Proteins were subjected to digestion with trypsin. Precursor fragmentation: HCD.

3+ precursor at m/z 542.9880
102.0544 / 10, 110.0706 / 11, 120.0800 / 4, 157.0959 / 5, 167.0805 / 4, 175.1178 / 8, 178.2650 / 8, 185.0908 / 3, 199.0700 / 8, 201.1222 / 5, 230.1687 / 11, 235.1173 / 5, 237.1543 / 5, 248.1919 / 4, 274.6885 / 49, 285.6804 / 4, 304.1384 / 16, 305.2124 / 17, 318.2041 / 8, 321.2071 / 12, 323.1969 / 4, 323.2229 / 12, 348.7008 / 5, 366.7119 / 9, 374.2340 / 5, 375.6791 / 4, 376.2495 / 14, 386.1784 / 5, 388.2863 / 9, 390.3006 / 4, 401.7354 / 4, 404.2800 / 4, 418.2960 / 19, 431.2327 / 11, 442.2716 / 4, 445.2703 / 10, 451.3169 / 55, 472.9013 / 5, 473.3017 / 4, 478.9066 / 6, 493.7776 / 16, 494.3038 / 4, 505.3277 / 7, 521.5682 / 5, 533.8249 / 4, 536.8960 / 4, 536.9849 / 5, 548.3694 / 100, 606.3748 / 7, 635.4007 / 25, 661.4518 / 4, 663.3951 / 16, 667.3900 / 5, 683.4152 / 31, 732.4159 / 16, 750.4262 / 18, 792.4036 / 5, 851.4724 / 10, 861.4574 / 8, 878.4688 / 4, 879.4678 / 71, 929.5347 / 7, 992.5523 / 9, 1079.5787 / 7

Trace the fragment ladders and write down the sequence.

The neutral mass is 1625.942 Da for the 3+ precursor at m/z 542.9880.

y series, C-terminal end first, starting from the mass of water plus a proton (19.018):
y1 451.3169: +432.2991 = K(+304.21)
y2 548.3694: +97.0525 = P
y3 635.4007: +87.0313 = S
Spacing between the final y ion and MH+: 991.55 = residues not identified by this step

b series, read from the N-terminus, starting from a proton (1.007):
b1 418.2960: +417.2887 = L/I with the terminal +304.21
b2 505.3277: +87.0317 = S
b3 606.3748: +101.0471 = T
b4 663.3951: +57.0203 = G
b5 750.4262: +87.0311 = S
b6 879.4678: +129.0416 = E
b7 992.5523: +113.0845 = L/I
b8 1079.5787: +87.0264 = S
Going from the last b ion to the whole peptide (MH+ minus water): 529.36 = a gap (could be K(+304.21) + P, in either order)

Calculated mass 1625.949 Da; matched peptide (tmtpro)-LSTGSELSPK(tmtpro). The steps do not tell L from I, so the letters chosen there are not shown by the ladders.

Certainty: 0.99
Interpreted peaks: y2 at 548.3694, b6 at 879.4678, y1 at 451.3169, y2(2+) at 274.6885, y3 at 635.4007, b1 at 418.2960, b5 at 750.4262, intact tag at 305.2124, b4 at 663.3951, b5-18 at 732.4159, a6 at 851.4724, imm. E at 102.0544, b7 at 992.5523, b6-18 at 861.4574, y3(2+) at 318.2041, b8 at 1079.5787, b3 at 606.3748, b2 at 505.3277, internal-SP-28 at 157.0959, internal-LS at 201.1222, precursor-18(3+) at 536.9849, internal-SP-18 at 167.0805, a1 at 390.3006, internal-SP at 185.0908